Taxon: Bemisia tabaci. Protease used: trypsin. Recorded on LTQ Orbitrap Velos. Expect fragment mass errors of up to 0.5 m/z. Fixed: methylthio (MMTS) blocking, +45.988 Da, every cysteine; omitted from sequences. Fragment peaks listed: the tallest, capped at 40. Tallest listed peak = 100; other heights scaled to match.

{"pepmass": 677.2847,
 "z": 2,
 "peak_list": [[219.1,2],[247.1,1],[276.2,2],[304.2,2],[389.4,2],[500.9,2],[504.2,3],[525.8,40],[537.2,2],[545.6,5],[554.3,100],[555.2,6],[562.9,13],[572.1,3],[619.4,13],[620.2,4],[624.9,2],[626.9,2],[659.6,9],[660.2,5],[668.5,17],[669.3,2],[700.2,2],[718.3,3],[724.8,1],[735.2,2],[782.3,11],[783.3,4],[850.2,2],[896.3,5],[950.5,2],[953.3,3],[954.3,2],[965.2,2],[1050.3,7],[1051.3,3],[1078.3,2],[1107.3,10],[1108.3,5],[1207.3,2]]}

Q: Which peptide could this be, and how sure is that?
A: DMGPGNYDDIEK (firm)

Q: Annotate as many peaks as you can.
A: y4 at 504.2, y5 at 619.4, y6 at 782.3, y7 at 896.3, y8 at 953.3, y9 2+ at 525.8, y10 at 1107.3, y10 2+ at 554.3, b6 at 572.1, b7 at 735.2, b10 at 1078.3, b11 at 1207.3, b7-NH3 at 718.3, p-H2O 2+ at 668.5, y5 13C at 620.2, y6 13C at 783.3, y8 13C at 954.3, y10 13C at 1108.3

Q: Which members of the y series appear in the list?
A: y4, y5, y6, y7, y8, y9 and y10.

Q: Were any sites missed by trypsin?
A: None present.